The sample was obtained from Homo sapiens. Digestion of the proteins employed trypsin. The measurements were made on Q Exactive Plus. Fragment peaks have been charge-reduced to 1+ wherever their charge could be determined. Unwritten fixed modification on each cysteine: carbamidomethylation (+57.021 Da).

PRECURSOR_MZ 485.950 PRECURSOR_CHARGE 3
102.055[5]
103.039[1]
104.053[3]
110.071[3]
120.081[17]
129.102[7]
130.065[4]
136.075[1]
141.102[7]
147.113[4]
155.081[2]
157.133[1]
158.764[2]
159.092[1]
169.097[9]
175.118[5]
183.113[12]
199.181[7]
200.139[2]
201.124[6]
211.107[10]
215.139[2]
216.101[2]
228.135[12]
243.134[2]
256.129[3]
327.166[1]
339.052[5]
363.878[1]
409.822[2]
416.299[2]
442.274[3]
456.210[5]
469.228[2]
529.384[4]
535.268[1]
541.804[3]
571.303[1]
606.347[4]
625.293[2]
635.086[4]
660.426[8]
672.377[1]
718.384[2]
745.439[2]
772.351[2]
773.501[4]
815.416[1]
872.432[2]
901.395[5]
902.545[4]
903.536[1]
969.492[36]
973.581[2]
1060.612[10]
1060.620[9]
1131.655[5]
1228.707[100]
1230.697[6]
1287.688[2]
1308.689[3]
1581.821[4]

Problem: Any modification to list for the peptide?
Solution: No reportable modification.

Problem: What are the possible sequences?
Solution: LNPASAEIMLLRK
Confidence in the match: near certain, 99%
Competing matches: none found

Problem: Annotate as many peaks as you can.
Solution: 102.055 (imm(E)); 104.053 (imm(M)); 129.102 (y1-H2O); 141.102 (int PA-CO); 147.113 (y1); 169.097 (int PA); 200.139 (a2); 211.107 (b2-NH3); 215.139 (int EI-CO); 228.135 (b2); 243.134 (int EI); 256.129 (int PAS); 327.166 (int PASA); 416.299 (y3); 456.210 (int PASAE); 529.384 (y4); 606.347 (y11-NH3++); 660.426 (y5); 773.501 (y6); 902.545 (y7); 973.581 (y8); 1060.620 (y9); 1131.655 (y10); 1228.707 (y11)

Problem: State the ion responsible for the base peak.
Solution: m/z 1228.707 is labelled y11, which refers to the last 11 residues (PASAEIMLLRK), charge 1+.

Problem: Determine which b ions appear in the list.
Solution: b2.

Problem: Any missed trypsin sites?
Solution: 1 in total, after R12.